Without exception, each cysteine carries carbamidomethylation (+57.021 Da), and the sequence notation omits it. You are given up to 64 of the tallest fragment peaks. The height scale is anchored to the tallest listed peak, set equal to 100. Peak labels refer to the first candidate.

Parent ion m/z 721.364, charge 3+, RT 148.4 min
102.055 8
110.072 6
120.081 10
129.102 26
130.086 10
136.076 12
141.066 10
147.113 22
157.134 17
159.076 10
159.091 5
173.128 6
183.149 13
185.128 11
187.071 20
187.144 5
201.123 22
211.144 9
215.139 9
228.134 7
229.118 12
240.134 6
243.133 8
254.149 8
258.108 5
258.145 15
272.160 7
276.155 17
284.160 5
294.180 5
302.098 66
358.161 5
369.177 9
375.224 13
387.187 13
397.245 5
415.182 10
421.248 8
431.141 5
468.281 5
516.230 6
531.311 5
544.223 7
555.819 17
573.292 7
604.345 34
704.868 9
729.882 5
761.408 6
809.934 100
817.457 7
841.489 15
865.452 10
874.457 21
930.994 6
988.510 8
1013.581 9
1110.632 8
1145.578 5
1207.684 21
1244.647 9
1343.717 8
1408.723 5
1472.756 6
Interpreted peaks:
  147.113 y1 +K
  276.155 y2 +E
  375.224 y3 +V
  531.311 y5 +GV
  1408.723 y13
  704.868 y13²⁺
  761.408 y14²⁺ +I
  809.934 y15²⁺ +P
  874.457 y16²⁺ +E
  930.994 y17²⁺ +L
  988.510 y18²⁺ +D
  187.071 b2 +AD
  302.098 b3 +D
  415.182 b4 +L
  544.223 b5 +E
  129.102 y1-H2O
  130.086 y1-NH3
  258.145 y2-H2O
  865.452 y16-H2O²⁺
  159.076 a2
  387.187 a4
  516.230 a5
  183.149 internal-PI-CO
  201.123 internal-DL-CO
  211.144 internal-PI
  215.139 internal-LE-CO
  229.118 internal-DL
  243.133 internal-LE
  358.161 internal-DLE
  102.055 immonium E
  136.076 immonium Y
Proposed sequence: ADDLEPIMELGRGAYGVVEK
Confidence in the match: 99%
Calculated mass: 2161.0725 Da | Explained intensity: 63% | Bond coverage: 10 of 19 | Measured neutral mass: 2161.070 Da | Residues whose order the peaks leave open: A1-D2, M8-Y15, G16-V17

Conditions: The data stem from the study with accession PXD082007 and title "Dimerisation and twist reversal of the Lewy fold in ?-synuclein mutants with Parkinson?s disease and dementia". Sample organism: Homo sapiens. Experimental condition: material: brain; extract: sarkosyl-insoluble fraction; clinical group: Parkinson's disease; method: label-free LC-MS/MS, Q Exactive Plus. The peptides result from digestion with trypsin. Acquired with HCD fragmentation.